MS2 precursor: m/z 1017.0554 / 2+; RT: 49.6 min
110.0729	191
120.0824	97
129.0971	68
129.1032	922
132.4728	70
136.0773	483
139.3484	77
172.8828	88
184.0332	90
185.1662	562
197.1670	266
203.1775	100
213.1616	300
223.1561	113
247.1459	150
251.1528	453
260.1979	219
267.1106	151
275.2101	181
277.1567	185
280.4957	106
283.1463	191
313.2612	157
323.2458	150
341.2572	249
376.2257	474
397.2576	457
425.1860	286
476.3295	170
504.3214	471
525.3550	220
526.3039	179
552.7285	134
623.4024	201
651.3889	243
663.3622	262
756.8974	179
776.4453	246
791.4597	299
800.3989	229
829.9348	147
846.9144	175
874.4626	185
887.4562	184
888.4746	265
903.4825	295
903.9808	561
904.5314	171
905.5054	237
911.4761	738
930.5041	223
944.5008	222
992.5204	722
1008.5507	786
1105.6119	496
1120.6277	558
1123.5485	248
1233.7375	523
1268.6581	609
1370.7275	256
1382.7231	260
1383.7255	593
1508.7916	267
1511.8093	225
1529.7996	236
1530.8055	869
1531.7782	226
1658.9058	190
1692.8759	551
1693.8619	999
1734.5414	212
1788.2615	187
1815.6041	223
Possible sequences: {"KVIYFNYLSELHEHLK": "99%"}
Modified residues: none
Theoretical neutral mass: 2032.0782 Da
Precursor mass error: +8.9 ppm
Intensity explained: 44%
Organism: Homo sapiens
Stretches of unproven order: K1-I3, S9-E10, L15-K16
Fragment annotation:
- y1-18, 129.1032
- precursor-17(2+), 1008.5507
- b7-17, 911.4761
- y8, 992.5204
- y10, 1268.6581
- y9, 1105.6119
- Imm-Y, 136.0773
- int(VIY), 376.2257
- b4, 504.3214
- y3, 397.2576
- int(YFN), 425.1860
- y7-17, 888.4746
- y5, 663.3622
- y11, 1382.7231
- b11, 1370.7275
- b3, 341.2572
- y6, 776.4453
- b5, 651.3889
- y12, 1529.7996
- y15-17(2+), 944.5008
- y2, 260.1979
- Imm-H, 110.0729
- b14(2+), 887.4562
- y4, 526.3039
- a3, 313.2612
- b3-18, 323.2458
- Imm-F, 120.0824

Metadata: In terms of species, the sample is from Homo sapiens. Protein digestion was performed with trypsin. The spectra were recorded with HCD fragmentation.